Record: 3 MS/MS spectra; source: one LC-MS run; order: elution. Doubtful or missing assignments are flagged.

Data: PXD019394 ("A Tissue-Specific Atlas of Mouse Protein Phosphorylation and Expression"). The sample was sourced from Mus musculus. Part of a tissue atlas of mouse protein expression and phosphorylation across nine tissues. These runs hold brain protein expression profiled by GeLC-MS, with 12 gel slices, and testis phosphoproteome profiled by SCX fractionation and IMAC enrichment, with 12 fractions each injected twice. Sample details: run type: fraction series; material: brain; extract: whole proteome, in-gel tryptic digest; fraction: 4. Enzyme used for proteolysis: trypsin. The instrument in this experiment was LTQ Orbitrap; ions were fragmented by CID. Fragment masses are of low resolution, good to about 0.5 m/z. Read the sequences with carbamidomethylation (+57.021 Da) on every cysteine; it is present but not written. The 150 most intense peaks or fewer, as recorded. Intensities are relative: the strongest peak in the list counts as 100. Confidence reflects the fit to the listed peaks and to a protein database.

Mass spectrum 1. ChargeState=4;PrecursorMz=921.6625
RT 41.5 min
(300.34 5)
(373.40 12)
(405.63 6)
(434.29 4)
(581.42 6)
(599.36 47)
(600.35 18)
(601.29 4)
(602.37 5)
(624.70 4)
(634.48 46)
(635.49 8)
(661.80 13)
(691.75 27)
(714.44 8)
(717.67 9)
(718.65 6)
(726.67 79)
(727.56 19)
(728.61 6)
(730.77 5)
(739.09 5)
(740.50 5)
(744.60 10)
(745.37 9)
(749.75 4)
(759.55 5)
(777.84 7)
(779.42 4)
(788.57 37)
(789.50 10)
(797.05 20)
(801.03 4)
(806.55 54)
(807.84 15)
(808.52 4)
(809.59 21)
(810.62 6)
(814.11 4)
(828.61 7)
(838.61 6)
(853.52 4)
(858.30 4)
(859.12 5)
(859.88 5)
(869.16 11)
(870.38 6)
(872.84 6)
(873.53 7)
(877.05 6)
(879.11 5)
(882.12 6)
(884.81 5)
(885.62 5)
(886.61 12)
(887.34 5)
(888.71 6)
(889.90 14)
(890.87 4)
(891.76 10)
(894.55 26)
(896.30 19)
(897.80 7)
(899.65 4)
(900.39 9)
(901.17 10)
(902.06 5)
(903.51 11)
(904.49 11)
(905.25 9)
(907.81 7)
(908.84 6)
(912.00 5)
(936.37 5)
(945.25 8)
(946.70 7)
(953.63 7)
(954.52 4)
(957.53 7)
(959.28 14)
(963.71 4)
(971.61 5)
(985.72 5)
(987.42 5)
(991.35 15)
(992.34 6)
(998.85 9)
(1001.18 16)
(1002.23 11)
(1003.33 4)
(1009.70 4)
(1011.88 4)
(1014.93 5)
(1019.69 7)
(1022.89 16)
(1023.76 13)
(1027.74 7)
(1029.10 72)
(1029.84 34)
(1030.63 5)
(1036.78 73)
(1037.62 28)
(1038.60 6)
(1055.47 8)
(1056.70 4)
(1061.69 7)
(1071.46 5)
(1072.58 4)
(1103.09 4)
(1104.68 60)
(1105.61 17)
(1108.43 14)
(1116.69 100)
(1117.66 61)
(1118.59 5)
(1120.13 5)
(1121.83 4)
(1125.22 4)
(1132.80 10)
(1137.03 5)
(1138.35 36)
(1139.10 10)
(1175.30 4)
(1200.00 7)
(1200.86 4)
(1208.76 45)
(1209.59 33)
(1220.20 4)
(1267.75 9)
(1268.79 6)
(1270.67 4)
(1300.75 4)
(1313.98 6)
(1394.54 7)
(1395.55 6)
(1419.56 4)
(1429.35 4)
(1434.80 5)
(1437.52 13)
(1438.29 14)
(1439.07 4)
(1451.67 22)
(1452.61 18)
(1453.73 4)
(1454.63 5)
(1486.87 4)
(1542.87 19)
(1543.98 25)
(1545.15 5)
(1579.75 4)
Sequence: HTSSSGAAEGASCSERPAGSLACPSPNCSPLPETPR isolated at M+1
Estimated probability: 45%
Other candidates: HTSSSGAAEGASCSER[Deamidated]PAGSLACPSPNCSPLPETPR (40%); another sequence or form (15%)
Deamidation and a 13C precursor both add about 1 Da.
Neutral mass: 3682.621 Da (M+1 peak)
Peak assignments for the leading candidate: 373.40 = y3, 599.36 = y5, 600.35 = y5 M+1, 634.48 = y11++, 726.67 = y13++, 788.57 = b16++, 809.59 = y7, 810.62 = y7 M+1, 896.30 = y8, 901.17 = b19++, 991.35 = b30+++, 1001.18 = b21++, 1029.10 = b31+++, 1036.78 = b22++, 1116.69 = b23++, 1132.80 = y21++, 1208.76 = b25++, 1267.75 = y11, 1268.79 = y11 M+1, 1419.56 = b15, 1437.52 = b29++, 1451.67 = y13, 1452.61 = y13 M+1, 1542.87 = b31++

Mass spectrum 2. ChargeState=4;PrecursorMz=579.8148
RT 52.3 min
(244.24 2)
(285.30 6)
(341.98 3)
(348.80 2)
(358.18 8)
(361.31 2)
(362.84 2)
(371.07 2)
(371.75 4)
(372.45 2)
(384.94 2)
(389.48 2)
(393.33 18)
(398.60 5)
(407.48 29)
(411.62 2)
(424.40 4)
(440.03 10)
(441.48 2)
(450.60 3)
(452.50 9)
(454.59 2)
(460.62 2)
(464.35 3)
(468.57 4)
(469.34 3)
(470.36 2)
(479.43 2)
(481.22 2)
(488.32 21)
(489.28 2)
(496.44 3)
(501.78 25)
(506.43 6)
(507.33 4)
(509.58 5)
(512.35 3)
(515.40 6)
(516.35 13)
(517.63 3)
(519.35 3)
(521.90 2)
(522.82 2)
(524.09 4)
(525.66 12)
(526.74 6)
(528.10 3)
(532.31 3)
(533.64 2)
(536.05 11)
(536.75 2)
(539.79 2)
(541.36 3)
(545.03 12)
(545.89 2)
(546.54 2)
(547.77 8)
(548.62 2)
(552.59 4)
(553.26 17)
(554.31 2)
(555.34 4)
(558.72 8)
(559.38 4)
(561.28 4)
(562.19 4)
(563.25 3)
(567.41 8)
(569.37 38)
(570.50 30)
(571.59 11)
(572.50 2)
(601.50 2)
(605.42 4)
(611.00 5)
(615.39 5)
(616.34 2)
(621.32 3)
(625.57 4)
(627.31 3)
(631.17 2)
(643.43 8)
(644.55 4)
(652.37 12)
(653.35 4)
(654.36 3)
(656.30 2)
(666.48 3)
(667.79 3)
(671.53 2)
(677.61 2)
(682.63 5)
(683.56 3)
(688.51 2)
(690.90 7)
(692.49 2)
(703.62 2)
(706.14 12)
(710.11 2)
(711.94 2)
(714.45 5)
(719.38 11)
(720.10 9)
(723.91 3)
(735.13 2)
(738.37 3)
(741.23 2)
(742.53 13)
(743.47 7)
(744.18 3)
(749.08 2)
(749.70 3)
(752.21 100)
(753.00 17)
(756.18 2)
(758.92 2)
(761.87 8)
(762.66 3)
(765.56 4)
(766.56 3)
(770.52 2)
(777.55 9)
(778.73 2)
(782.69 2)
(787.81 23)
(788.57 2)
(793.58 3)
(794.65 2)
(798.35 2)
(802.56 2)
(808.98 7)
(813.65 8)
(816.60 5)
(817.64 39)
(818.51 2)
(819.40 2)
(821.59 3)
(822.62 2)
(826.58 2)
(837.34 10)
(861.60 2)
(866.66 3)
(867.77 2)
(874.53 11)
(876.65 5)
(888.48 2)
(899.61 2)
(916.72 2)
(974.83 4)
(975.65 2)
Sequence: GHDSVFVAPVKN[Deamidated]QGPVIPEPVK isolated at M+1
Estimated probability: 85%
Other candidates: GHDSVFVAPVKNQ[Deamidated]GPVIPEPVK isolated at M+1 (5%)
Modifications: deamidation on N12
Matched intensity: 34%
Bonds covered: 6 of 21
Neutral mass: 2315.230 Da (M+1 peak)
Peak assignments for the leading candidate: 407.48 = b8++, 440.03 = y8++, 501.78 = y14+++, 525.66 = y15+++, 569.37 = y5, 719.38 = b14++, 742.53 = b7, 743.47 = b7 M+1, 752.21 = y14++, 787.81 = y15++, 817.64 = b16++, 837.34 = y16++

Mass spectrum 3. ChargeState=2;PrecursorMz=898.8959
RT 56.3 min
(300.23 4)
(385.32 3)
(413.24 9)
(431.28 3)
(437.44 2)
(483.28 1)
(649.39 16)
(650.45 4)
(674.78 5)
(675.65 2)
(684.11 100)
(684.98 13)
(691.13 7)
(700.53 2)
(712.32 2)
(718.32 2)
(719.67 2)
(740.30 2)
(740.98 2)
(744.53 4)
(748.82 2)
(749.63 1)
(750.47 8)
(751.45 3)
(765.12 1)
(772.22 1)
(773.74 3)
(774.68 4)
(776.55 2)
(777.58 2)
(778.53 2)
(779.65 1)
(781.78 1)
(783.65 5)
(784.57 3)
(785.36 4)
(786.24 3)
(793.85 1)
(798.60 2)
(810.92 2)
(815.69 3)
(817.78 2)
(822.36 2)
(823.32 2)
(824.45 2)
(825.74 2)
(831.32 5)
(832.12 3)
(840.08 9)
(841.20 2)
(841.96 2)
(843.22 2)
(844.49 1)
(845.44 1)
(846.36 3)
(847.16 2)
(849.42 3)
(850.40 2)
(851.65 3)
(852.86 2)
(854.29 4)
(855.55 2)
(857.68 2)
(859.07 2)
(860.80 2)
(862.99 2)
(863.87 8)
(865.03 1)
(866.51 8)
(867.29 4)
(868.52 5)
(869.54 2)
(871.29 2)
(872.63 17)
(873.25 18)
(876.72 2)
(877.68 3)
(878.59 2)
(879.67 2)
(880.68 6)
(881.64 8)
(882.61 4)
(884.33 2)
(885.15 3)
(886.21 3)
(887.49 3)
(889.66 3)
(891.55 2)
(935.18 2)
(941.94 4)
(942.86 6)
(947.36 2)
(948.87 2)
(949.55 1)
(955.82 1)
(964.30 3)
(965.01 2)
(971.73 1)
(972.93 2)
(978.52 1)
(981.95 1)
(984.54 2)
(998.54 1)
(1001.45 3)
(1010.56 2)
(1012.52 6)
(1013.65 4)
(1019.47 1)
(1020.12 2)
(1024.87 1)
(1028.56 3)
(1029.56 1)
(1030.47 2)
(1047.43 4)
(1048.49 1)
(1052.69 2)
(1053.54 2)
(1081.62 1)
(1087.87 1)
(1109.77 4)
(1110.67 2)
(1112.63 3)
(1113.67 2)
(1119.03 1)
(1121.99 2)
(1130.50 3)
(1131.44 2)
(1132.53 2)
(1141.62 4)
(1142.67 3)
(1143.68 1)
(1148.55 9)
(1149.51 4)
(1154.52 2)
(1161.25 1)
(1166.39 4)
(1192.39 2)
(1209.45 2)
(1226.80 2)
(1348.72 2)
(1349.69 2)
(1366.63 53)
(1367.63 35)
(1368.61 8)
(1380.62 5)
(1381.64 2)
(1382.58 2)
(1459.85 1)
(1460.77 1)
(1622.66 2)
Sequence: N[Deamidated]DSIPQEDFTPDVYR
Estimated probability: 98%
Modifications: deamidation on N1
Mass error: -7.1 ppm
Matched intensity: 43%
Bonds covered: 5 of 14
Neutral mass: 1795.777 Da
Peak assignments: 300.23 = b3-H2O, 413.24 = b4-H2O, 431.28 = b4, 649.39 = y5, 650.45 = y5 M+1, 684.11 = y11++, 750.47 = y6, 751.45 = y6 M+1, 785.36 = b7, 1012.52 = y8, 1013.65 = y8 M+1, 1047.43 = b9, 1048.49 = b9 M+1, 1130.50 = b10-H2O, 1141.62 = y9, 1142.67 = y9 M+1, 1148.55 = b10, 1149.51 = b10 M+1, 1349.69 = y11-NH3, 1366.63 = y11, 1367.63 = y11 M+1